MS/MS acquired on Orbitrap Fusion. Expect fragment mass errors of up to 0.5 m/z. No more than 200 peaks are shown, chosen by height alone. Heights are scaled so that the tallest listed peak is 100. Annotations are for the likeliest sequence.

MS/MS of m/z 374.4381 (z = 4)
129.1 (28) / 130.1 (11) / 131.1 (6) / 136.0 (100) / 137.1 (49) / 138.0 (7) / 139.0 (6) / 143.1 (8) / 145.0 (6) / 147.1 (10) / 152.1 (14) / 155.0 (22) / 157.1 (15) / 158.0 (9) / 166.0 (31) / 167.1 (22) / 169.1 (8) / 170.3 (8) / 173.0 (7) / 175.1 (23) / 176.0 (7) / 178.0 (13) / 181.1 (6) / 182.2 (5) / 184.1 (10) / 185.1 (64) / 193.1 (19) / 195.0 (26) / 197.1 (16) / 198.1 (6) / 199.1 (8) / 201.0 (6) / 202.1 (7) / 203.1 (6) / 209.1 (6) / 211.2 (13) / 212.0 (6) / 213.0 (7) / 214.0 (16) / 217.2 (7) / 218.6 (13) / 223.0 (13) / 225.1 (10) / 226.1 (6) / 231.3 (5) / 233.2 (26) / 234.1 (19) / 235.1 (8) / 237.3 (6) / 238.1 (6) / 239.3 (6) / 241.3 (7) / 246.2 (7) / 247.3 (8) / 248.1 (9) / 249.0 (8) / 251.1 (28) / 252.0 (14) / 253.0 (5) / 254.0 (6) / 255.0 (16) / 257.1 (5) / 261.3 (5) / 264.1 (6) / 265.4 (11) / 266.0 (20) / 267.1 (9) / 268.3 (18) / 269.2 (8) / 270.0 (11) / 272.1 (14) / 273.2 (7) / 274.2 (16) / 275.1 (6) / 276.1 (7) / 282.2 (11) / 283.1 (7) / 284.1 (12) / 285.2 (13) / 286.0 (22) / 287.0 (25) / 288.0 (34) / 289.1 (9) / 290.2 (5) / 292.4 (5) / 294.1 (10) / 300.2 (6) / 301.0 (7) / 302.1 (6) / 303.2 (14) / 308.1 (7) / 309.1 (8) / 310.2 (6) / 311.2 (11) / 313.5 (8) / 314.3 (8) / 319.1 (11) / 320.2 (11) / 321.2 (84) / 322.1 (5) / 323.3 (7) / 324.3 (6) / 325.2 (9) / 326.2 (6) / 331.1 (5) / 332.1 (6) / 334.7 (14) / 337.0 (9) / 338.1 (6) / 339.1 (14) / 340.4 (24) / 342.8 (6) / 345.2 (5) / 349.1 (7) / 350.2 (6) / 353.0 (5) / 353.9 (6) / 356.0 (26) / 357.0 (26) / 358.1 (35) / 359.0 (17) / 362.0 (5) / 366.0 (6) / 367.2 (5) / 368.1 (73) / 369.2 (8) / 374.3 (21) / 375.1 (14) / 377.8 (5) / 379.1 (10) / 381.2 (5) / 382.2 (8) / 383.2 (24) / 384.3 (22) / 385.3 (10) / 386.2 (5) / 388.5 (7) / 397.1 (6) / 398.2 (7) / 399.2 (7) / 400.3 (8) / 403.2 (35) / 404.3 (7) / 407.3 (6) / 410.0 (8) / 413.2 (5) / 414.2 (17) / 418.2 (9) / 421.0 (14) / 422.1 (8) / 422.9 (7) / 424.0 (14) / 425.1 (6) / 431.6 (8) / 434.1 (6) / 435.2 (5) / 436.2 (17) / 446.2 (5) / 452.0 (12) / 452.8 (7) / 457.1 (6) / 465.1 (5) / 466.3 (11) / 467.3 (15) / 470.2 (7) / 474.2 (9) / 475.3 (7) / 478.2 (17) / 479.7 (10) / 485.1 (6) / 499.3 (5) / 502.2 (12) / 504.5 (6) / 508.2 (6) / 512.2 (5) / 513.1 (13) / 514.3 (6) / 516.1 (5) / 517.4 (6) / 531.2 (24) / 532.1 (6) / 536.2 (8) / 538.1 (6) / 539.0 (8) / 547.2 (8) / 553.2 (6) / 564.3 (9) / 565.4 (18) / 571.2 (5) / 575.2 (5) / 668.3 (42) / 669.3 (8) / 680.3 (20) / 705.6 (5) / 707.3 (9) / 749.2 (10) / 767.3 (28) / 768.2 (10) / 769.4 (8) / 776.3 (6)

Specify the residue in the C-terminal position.
Arginine, written R.

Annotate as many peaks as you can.
imm(Y) 136.0
y2 321.2
y1 185.1
b4-H2O 403.2
y6 767.3
y5 680.3
y4 or b6 565.4
y3 436.2
y6 13C 768.2
b4-H2O 13C 404.3

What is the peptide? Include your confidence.
1) IIHGSGYSDEDK(+8.01)R(+10.01) 99%

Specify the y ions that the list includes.
y1, y2, y3, y5 and y6.

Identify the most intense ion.
Ion: imm(Y). m/z: 136.0. Corresponds to the immonium ion of tyrosine.

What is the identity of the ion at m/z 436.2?
Peak m/z 436.2 -> y3: the last 3 residues (DKR), charge 1+.

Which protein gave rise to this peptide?
Guanine nucleotide-binding protein G(q) subunit alpha (GNAQ, P50148), residues 61 to 73.